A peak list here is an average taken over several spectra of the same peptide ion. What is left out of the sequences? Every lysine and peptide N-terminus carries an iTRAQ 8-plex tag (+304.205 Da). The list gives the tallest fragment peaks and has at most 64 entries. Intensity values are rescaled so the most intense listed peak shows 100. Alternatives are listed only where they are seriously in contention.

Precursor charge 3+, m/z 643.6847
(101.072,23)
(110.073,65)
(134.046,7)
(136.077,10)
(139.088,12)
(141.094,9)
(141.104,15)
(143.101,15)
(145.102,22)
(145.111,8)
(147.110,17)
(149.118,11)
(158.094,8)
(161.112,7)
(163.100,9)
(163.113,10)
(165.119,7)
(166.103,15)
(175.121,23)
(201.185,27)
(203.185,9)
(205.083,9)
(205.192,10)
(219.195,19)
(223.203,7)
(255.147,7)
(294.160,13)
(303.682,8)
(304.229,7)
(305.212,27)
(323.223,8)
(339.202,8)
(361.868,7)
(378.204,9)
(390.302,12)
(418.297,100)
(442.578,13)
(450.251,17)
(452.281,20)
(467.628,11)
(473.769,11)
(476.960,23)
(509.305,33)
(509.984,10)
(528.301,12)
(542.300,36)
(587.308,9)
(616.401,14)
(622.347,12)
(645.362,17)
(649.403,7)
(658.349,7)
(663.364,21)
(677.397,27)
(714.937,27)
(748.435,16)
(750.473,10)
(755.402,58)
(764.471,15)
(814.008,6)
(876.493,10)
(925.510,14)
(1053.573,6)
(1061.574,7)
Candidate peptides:
- FGPAAQQGLPAHGFAR	99%
Formula: C81[13C]7H133N26[15N]O22
Calculated monoisotopic mass: 1928.0324 Da
Share of listed intensity explained: 39%
Bonds covered: 12 of 15
Stretches of unproven order: P3-A4, G13-A15
Fragment matches: {"immonium H": 110.073, "y7": 755.402, "b2": 509.305, "whole tag": 305.212, "b4": 677.397, "y1": 175.121, "immonium Q": 101.072, "b1": 452.281, "y4": 450.251, "b5": 748.435, "y9": 925.510, "y5++": 294.160, "b6": 876.493, "y7++": 378.204, "y5": 587.308, "internal GLPA": 339.202, "y1-NH3": 158.094, "y6": 658.349, "a4": 649.403, "b8": 1061.574, "y10": 1053.573}

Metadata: organism=Escherichia coli. The technique used to fragment the peptides was HCD.